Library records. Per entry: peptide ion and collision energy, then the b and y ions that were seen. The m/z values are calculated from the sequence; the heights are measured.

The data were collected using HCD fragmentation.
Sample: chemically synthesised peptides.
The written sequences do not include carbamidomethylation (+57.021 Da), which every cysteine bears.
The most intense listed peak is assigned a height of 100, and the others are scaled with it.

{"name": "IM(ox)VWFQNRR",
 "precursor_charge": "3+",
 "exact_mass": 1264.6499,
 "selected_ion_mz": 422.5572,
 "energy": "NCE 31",
 "ions": [[175.119, 12, "y1"], [223.135, 1, "y3^2+"], [261.127, 8, "b2"], [287.164, 2, "y4^2+"], [360.195, 2, "b3"], [360.699, 10, "y5^2+"], [453.738, 44, "y6^2+"], [503.272, 100, "y7^2+"], [546.274, 2, "b4"], [546.276, 2, "b8^2+"], [573.322, 3, "y4"], [576.790, 29, "y8^2+"], [720.390, 5, "y5"], [906.469, 2, "y6"]]}

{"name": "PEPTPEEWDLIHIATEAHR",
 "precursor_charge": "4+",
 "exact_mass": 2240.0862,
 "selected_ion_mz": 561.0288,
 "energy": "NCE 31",
 "ions": [[175.119, 26, "y1"], [192.111, 6, "y3^2+"], [227.103, 91, "b2"], [312.178, 8, "y2"], [324.155, 7, "b3"], [383.215, 18, "y3"], [399.217, 8, "y7^2+"], [425.203, 96, "b4"], [467.746, 47, "y8^2+"], [487.925, 7, "y12^3+"], [512.258, 9, "y4"], [524.288, 29, "y9^2+"], [580.830, 43, "y10^2+"], [606.304, 45, "y15^3+"], [613.305, 28, "y5"], [638.344, 100, "y11^2+"], [651.298, 36, "b6"], [672.338, 17, "y17^3+"], [684.342, 61, "y6"], [731.383, 73, "y12^2+"], [780.341, 38, "b7"], [795.905, 37, "y13^2+"], [797.426, 39, "y7"], [860.426, 20, "y14^2+"], [908.952, 19, "y15^2+"], [934.485, 37, "y8"], [1047.569, 7, "y9"]]}

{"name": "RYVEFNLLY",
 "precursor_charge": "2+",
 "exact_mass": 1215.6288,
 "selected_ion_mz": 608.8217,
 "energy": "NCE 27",
 "ions": [[182.081, 17, "y1"], [274.645, 1, "b4^2+"], [295.165, 20, "y2"], [320.172, 1, "b2"], [348.179, 2, "b5^2+"], [405.201, 14, "b6^2+"], [408.249, 1, "y3"], [419.240, 3, "b3"], [461.743, 14, "b7^2+"], [518.285, 1, "b8^2+"], [548.283, 11, "b4"], [669.361, 1, "y5"], [695.351, 8, "b5"], [809.394, 70, "b6"], [922.478, 100, "b7"], [1035.562, 22, "b8"]]}

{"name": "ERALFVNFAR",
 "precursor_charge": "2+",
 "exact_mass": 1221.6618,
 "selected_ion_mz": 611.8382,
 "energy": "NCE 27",
 "ions": [[175.119, 18, "y1"], [246.156, 1, "y2"], [286.151, 10, "b2"], [357.188, 3, "b3"], [393.224, 1, "y3"], [415.730, 1, "b7^2+"], [470.272, 1, "b4"], [489.264, 4, "b8^2+"], [507.267, 6, "y4"], [547.317, 100, "y9^2+"], [606.336, 10, "y5"], [617.341, 1, "b5"], [716.409, 5, "b6"], [753.404, 14, "y6"], [830.452, 11, "b7"], [866.488, 7, "y7"], [937.525, 19, "y8"], [977.520, 5, "b8"], [1048.557, 16, "b9"]]}

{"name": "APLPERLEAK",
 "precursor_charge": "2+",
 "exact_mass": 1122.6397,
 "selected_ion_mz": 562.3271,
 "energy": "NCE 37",
 "ions": [[147.113, 9, "y1"], [169.097, 53, "b2"], [218.150, 12, "y2"], [282.181, 5, "b3"], [347.193, 1, "y3"], [379.234, 1, "b4"], [421.740, 19, "y7^2+"], [453.756, 1, "b8^2+"], [460.277, 1, "y4"], [478.282, 4, "y8^2+"], [489.274, 1, "b9^2+"], [508.277, 1, "b5"], [526.809, 7, "y9^2+"], [616.378, 5, "y5"], [664.378, 1, "b6"], [745.420, 4, "y6"], [777.462, 1, "b7"], [842.473, 100, "y7"], [906.504, 9, "b8"], [955.557, 20, "y8"], [977.541, 2, "b9"], [1052.610, 4, "y9"]]}

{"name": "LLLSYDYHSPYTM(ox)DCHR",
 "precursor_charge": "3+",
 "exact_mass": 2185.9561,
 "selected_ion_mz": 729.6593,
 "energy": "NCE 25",
 "ions": [[175.119, 2, "y1"], [227.175, 37, "b2"], [340.259, 4, "b3"], [427.292, 1, "b4"], [472.209, 3, "y3"], [548.221, 1, "y8^2+"], [587.235, 1, "y4"], [591.737, 3, "y9^2+"], [660.266, 5, "y10^2+"], [734.271, 1, "y5"], [741.798, 10, "y11^2+"], [799.312, 8, "y12^2+"], [835.319, 3, "y6"], [880.843, 17, "y13^2+"], [924.359, 61, "y14^2+"], [980.901, 100, "y15^2+"], [1037.443, 11, "y16^2+"], [1095.435, 10, "y8"], [1182.467, 6, "y9"], [1319.526, 1, "y10"]]}